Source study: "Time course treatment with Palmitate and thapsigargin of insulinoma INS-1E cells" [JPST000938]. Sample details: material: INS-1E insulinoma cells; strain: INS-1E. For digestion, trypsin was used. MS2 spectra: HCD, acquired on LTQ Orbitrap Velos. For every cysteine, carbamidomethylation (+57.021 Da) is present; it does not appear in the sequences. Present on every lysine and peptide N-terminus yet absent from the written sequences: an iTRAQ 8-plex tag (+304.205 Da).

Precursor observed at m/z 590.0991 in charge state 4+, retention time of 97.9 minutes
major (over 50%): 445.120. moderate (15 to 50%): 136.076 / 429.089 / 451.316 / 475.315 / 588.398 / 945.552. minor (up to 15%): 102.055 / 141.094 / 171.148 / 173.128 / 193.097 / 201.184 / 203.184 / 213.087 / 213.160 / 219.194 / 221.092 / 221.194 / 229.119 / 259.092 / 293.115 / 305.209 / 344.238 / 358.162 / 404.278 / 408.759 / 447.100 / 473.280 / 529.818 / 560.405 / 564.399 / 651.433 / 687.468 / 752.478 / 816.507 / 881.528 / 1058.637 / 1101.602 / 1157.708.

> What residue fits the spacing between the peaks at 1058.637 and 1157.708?
It works out to 99.071, which fits valine (V) (residue mass 99.068).

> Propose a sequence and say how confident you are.
VAIVEELVVGYETSLK
P(correct): 99%

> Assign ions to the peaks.
y1	451.32
y2	564.40
y3	651.43
y4	752.48
y5	881.53
y7	1101.60
b1	404.28
b2	475.32
b3	588.40
b4	687.47
b5	816.51
b6	945.55
b7	1058.64
b8	1157.71
a3	560.41
int. GY-CO	193.10
int. IV	213.16
int. GY	221.09
int. VE	229.12
int. EE	259.09
int. YE	293.12
int. VEE	358.16
Imm-E	102.06
Imm-Y	136.08
cleaved tag	305.21

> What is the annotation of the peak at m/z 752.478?
Ion: y4. m/z: 752.478. Corresponds to the last 4 residues (TSLK), charge 1+.

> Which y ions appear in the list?
y1, y2, y3, y4, y5 and y7.

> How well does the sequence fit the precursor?
Compared with the calculated m/z (590.1001), the error amounts to -1.8 ppm.

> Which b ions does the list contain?
b1, b2, b3, b4, b5, b6, b7 and b8.